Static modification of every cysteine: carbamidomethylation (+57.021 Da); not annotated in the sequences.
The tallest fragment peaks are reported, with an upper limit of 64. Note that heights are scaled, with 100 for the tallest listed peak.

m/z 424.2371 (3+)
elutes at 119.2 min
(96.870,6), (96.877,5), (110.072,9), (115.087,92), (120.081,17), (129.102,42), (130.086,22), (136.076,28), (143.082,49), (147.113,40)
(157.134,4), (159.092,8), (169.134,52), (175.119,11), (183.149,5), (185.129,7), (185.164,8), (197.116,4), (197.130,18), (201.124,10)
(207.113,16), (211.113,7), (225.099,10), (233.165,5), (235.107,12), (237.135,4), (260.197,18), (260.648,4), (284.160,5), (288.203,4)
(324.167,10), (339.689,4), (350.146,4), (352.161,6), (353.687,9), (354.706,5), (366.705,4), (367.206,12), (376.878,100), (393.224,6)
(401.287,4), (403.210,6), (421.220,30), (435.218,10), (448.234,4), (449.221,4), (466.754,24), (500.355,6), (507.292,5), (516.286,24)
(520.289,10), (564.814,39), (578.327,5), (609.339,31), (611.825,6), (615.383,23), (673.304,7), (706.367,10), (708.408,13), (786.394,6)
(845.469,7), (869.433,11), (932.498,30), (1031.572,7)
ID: AAPVSHVWYLK, 0.99
Formula: C62H91N15O14 | Calculated mass: 1269.6870 Da | Share of listed intensity explained: 74% | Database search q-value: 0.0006 | Observed mass: 1269.689 Da | Termini: one end was not made by the enzyme | Stretches of unproven order: W8-Y9
Peak assignments: y9^3+ 376.878, a2 115.087, int PV-CO 169.134, b2 143.082, y1-H2O 129.102, y1 147.113, y9^2+ 564.814, y4 609.339, int PVSH 421.220, y7 932.498, Imm-Y 136.076, y8^2+ 516.286, y7^2+ 466.754, y1-NH3 130.086, int PV 197.130, y2 260.197, y5 708.408, int VSH 324.167, int PVSHV 520.289, int SH 225.099, int PVSHVW 706.367, Imm-H 110.072, Imm-W 159.092, y6 845.469, y8 1031.572, int PVS 284.160, y5^2+ 354.706, int VWY 449.221, int HV 237.135

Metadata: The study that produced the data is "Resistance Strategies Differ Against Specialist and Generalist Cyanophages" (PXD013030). Sample conditions: organism: Synechococcus; treatment: cyanophage infection. enzyme=trypsin. MS2 spectra: HCD, acquired on Q Exactive.